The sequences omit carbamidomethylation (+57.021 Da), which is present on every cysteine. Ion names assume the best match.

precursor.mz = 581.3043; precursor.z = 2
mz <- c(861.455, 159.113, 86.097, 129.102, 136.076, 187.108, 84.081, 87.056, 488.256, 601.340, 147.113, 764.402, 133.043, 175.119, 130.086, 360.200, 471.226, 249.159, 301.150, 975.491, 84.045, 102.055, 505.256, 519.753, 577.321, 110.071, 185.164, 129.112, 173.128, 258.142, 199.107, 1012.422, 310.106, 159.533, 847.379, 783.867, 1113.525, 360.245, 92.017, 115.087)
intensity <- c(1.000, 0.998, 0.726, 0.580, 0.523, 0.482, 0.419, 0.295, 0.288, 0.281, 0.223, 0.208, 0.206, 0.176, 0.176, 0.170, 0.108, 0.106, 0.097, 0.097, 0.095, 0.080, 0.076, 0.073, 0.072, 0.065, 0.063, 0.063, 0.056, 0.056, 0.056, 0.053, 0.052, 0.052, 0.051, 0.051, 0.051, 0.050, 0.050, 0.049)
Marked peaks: y7 (861.455); a2 (159.113); L/I immonium (86.097); Y immonium (136.076); b2 (187.108); N immonium (87.056); y4 (488.256); y5 (601.340); y6 (764.402); y1 (175.119); y3 (360.200); y4-NH3 (471.226); b3 (301.150); y8 (975.491); Q-NH3 immonium (84.045); R immonium (129.112)
Best candidate: SVNPYLQGQR
Probability correct: 99%
Also possible: none close
Theoretical neutral mass: 1160.5938 Da
Precursor error: +0.2 ppm
Share of listed intensity explained: 67%
Cleavages seen: 7 of 9
Species: Homo sapiens
Residues whose order the peaks leave open: S1-V2, G8-Q9

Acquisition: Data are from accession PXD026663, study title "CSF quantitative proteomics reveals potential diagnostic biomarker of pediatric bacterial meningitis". Sample origin: Homo sapiens. Recorded for this sample: material: cerebrospinal fluid. Proteolysis was carried out with trypsin. Instrument | Q Exactive. Note that fragments of known charge are reported as if singly charged.